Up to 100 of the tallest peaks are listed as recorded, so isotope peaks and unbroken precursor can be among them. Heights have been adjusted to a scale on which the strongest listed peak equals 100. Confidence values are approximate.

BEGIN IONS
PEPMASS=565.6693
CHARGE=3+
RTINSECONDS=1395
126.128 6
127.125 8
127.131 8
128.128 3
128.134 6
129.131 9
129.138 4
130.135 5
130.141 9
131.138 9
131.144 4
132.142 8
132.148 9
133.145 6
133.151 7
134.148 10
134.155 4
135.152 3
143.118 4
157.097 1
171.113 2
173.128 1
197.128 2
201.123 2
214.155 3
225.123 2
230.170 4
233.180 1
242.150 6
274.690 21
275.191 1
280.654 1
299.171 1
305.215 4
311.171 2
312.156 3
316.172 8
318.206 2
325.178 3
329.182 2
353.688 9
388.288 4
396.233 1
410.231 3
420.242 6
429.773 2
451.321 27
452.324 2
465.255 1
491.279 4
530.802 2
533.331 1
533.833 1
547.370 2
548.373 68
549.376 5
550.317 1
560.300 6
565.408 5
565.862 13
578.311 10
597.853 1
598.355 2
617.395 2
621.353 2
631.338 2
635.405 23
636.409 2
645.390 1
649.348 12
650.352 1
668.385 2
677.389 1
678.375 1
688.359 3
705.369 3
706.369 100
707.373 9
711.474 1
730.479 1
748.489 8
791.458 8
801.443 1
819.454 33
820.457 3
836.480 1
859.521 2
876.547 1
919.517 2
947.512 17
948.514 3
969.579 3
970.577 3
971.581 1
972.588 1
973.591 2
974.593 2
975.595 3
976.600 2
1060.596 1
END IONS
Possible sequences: {"(tmtpro)-SEQGILNTPK(tmtpro)": 0.99}
PTMs: a TMTpro tag on the N-terminus and a TMTpro tag on K10 | Elemental formula: C62[13C]14H129N15[15N]4O23 | Calculated mass: 1693.9860 Da | Mass error: +0.1 ppm | Matched intensity: 69% | Backbone bonds with an ion: 5 of 9 | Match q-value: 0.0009 | Organism: Saccharomyces cerevisiae | Precursor neutral mass: 1693.986 Da | Stretches of unproven order: S1-Q3, L6-T8
What each peak is:
- y1 +K(tmtpro), 451.321
- y2 +P, 548.373
- y2(2+), 274.690
- y5 +LNT, 876.547
- b3 +(tmtpro)-SEQ, 649.348
- b4 +G, 706.369
- b5 +I, 819.454
- y5-17, 859.521
- y5-18(2+), 429.773
- b3-18, 631.338
- b4-18, 688.359
- b5-18, 801.443
- a3, 621.353
- a4, 678.375
- a5, 791.458
- GI-28 internal, 143.118
- GI internal, 171.113
- QGI internal, 299.171
- LNT-18 internal, 311.171
- LNT internal, 329.182
- tag ion, 305.215
- tag reporter, 126.128
- tag reporter, 127.125
- tag reporter, 127.131
- tag reporter, 128.128
- tag reporter, 128.134
- tag reporter, 129.131
- tag reporter, 129.138
- tag reporter, 130.135
- tag reporter, 130.141
- tag reporter, 131.138
- tag reporter, 131.144
- tag reporter, 132.142
- tag reporter, 132.148
- tag reporter, 133.145
- tag reporter, 133.151
- tag reporter, 134.148
- tag reporter, 134.155
- tag reporter, 135.152
- y2(2+)+i, 275.191
- y1+i, 452.324
- y2+i, 549.376
- b3+i, 650.352
- b4+i, 707.373
- b5+i, 820.457

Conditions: The sample was prepared from Saccharomyces cerevisiae. Sample details: strain: W303; material: cells; genotype: wild type; medium: YEPD (yeast extract, peptone, glucose); method: TMT isobaric labelling. Enzyme used for proteolysis: trypsin. Fragmentation | HCD.